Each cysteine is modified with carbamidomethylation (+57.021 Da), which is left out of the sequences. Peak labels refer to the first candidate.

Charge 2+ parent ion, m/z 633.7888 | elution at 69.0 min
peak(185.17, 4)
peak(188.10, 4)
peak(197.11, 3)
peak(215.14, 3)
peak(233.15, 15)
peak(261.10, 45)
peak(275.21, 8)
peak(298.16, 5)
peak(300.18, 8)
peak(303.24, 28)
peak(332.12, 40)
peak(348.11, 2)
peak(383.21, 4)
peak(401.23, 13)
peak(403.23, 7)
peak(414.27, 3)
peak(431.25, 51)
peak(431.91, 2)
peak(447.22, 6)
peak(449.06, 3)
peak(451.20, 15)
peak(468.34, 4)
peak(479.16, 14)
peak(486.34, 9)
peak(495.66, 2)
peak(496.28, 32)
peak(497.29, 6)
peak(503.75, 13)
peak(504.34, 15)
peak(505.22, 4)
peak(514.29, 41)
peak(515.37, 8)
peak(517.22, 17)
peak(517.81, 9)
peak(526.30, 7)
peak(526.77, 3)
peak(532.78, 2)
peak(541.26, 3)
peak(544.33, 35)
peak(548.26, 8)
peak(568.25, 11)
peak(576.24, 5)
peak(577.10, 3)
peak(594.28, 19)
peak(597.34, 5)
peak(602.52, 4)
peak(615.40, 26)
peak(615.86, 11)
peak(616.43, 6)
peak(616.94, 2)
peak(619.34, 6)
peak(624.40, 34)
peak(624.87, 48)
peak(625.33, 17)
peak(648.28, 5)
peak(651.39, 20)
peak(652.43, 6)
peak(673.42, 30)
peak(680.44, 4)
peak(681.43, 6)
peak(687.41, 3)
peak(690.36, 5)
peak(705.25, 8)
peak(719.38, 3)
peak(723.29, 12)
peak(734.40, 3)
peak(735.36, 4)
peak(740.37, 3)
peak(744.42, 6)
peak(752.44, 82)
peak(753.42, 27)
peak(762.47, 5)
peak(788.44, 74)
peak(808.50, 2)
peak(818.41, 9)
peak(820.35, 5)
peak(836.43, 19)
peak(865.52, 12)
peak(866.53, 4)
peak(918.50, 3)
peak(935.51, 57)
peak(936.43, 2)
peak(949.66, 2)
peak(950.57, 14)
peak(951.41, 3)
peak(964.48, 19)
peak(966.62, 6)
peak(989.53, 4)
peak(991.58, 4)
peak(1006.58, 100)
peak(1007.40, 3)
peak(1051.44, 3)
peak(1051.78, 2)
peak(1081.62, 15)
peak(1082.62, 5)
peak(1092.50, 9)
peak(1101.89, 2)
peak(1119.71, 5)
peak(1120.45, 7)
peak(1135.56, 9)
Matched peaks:
303.24,y2
431.25,y3
544.33,y4
673.42,y5
788.44,y6
935.51,y7
1006.58,y8
503.75,y8^2+
1135.56,y9
568.25,y9^2+
261.10,b2
332.12,b3
479.16,b4
594.28,b5
723.29,b6
836.43,b7
964.48,b8
1092.50,b9
414.27,y3-NH3
918.50,y7-NH3
989.53,y8-NH3
576.24,b5-H2O
705.25,b6-H2O
818.41,b7-H2O
233.15,a2
451.20,a4
624.87,precursor-H2O^2+
1007.40,y8 M+1
Plausible peptides: {"MEAFDELQQR": "very strong"}
PTMs: none
Molecular formula: C53H83N15O19S
Calculated mass: 1265.5710 Da
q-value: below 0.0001
Organism: Prymnesium parvum
Neutral mass: 1265.563 Da
Stretches of unproven order: none

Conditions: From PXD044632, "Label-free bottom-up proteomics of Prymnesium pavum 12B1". Sample origin: Prymnesium parvum. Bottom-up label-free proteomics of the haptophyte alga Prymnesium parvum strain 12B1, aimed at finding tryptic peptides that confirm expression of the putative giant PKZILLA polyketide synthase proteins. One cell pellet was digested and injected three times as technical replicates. The sample: strain: 12B1; material: lyophilized cell pellet; extract: tryptic peptides (urea/SDS lysate). Protein cleavage by trypsin. The fragmentation method was CID, and the measurements were made on Orbitrap Fusion. Fragment m/z values are accurate only to about 0.5.